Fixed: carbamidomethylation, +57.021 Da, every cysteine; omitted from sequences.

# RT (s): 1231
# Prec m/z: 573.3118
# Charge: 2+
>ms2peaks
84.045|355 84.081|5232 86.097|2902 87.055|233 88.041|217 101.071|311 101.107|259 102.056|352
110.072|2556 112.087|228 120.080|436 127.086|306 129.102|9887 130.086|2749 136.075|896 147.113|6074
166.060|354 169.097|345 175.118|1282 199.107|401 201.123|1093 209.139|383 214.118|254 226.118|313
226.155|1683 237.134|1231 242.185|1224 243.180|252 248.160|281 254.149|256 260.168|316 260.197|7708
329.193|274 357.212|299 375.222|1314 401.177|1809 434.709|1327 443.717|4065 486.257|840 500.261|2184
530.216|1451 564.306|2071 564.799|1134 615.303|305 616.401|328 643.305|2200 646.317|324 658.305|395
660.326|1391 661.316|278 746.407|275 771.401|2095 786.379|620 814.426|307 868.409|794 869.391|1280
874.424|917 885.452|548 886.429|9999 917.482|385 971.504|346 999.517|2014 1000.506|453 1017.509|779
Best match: REDELKDLK, probability 0.98
Formula: C48H84N14O18
Precursor mass error: +0.2 ppm
Intensity explained: 78%
Protein: Myosin motor domain-containing protein (DPMN_026642, A0A9D4RDQ0)
Protein positions: 1065-1073
Taxon: Dreissena polymorpha
Precursor neutral mass: 1144.609 Da
Residues the ladder does not order: R1-D3
Peak labels: b7 (886.429); y1-18 (129.102); y2 (260.197); y1 (147.113); imm. K-17 (84.081); b7(2+) (443.717); imm. L/I (86.097); y1-17 (130.086); b5 (643.305); b8(2+) (500.261); b6 (771.401); prec-18(2+) (564.306); b8 (999.517); b3 (401.177); b4 (530.216); b7-18(2+) (434.709); y3 (375.222); b7-17 (869.391); y2-18 (242.185); prec-17(2+) (564.799); y8-18(2+) (486.257); b7-18 (868.409); imm. E-18 (84.045); imm. E (102.056); y8-18 (971.504); y5 (616.401); y3-18 (357.212); imm. K (101.107); imm. R-17 (112.087); imm. D (88.041)

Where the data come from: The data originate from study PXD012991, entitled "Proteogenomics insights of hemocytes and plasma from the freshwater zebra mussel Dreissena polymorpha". Origin (species): Dreissena polymorpha. Proteins were cut into peptides with trypsin. The instrument used was Q Exactive.